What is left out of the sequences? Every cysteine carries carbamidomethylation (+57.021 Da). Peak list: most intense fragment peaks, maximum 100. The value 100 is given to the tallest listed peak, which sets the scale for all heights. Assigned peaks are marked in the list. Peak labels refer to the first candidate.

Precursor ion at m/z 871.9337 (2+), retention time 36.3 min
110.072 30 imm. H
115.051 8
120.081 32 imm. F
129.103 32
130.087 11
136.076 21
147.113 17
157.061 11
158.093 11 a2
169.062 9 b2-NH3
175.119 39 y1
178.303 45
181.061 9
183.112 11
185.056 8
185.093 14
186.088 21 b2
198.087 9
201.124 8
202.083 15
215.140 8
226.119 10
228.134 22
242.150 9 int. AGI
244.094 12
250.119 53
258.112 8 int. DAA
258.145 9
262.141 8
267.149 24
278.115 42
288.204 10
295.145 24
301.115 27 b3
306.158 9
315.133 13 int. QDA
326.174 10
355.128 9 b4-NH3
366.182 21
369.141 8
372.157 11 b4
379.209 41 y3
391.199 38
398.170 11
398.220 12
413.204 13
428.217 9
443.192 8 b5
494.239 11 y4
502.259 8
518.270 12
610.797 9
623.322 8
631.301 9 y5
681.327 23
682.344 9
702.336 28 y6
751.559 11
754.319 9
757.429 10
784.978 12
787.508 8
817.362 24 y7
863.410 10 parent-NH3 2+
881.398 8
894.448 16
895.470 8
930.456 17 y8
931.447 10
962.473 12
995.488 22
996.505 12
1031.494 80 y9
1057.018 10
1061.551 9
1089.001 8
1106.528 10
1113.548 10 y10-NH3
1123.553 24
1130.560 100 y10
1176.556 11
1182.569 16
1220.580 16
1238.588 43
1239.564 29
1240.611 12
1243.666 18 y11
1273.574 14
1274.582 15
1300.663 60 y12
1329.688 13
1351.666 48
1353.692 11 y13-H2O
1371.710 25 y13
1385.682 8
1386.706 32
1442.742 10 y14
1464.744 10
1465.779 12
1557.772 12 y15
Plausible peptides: {"GQDAAGIVTIDAHN(deam)GFR": "firm"}
Formula: C74H115N23O26 | Monoisotopic mass: 1741.8384 Da | Precursor mass error: +8.3 ppm | Matched intensity: 38% | Cleavages seen: 14 of 16 | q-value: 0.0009 | Order taken from the database: G1-Q2, G15-F16

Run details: The digestion used trypsin. MS instrument: Orbitrap Fusion Lumos | fragmentation: HCD.